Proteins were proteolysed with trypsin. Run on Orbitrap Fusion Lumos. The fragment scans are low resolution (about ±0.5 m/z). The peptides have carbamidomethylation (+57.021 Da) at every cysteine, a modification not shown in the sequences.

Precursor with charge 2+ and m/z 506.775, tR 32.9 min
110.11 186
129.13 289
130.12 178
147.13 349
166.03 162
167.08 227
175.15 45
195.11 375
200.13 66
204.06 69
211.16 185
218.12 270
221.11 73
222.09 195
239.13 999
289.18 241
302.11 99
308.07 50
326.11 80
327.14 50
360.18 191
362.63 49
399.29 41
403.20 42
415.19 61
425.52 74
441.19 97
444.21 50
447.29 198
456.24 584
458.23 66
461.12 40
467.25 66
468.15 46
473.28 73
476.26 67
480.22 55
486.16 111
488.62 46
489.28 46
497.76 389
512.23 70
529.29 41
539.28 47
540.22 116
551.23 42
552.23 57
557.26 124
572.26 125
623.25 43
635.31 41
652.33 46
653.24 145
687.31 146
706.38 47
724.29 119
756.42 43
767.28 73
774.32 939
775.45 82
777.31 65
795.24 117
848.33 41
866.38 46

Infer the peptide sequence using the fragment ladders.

In neutral form, the 2+ precursor at m/z 506.775 has a mass of 1011.535 Da.

y series | from C-terminus | start H2O + H+ (19.018):
y1 147.13: +128.11 = K/Q
y2 218.12: +70.99 = A
y3 289.18: +71.06 = A
y4 360.18: +71.00 = A
y5 473.28: +113.10 = L/I
y6 572.26: +98.98 = V
y7 687.31: +115.05 = D
y8 774.32: +87.01 = S
Whole peptide (MH+) minus the last y ion: 238.22 = a gap that may be H + T (this step gives no order)

b ions, from the N-terminus, starting at a proton (1.007):
b2 239.13: +238.12 = a gap that may be H + T (this step gives no order)
b3 326.11: +86.98 = S
b4 441.19: +115.08 = D
b5 540.22: +99.03 = V
b6 653.24: +113.02 = L/I
b7 724.29: +71.05 = A
b8 795.24: +70.95 = A
b9 866.38: +71.14 = A
MH+ less water exceeds the last b ion by 128.15, corresponding to K/Q

These singly charged ions give only part of the sequence: <238.12>SDVLAAA(K/Q). Read L as L or I.

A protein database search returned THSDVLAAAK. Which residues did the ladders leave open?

238.12: TH, 238.107 by calculation
The peptide's calculated mass is 1011.535 Da.

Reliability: 99%
Fragment ions: imm H 110.11, y(1)-H2O+ 129.13, y(1)+ 147.13, y(2)-H2O+ 200.13, a(2)+ 211.16, y(2)+ 218.12, b(2)-H2O+ 221.11, b(2)+ 239.13, y(3)+ 289.18, b(3)-H2O+ 308.07, b(3)+ 326.11, y(4)+ 360.18, b(4)+ 441.19, y(9)-H2O++ 447.29, y(9)++ 456.24, y(5)+ 473.28, precursor-H2O++ 497.76, a(5)+ 512.23, b(5)+ 540.22, y(6)+ 572.26, b(6)-H2O+ 635.31, b(6)+ 653.24, y(7)+ 687.31, b(7)-H2O+ 706.38, b(7)+ 724.29, y(8)-H2O+ 756.42, y(8)+ 774.32, y(8)+ iso1 775.45, b(8)-H2O+ 777.31, b(8)+ 795.24, b(9)-H2O+ 848.33, b(9)+ 866.38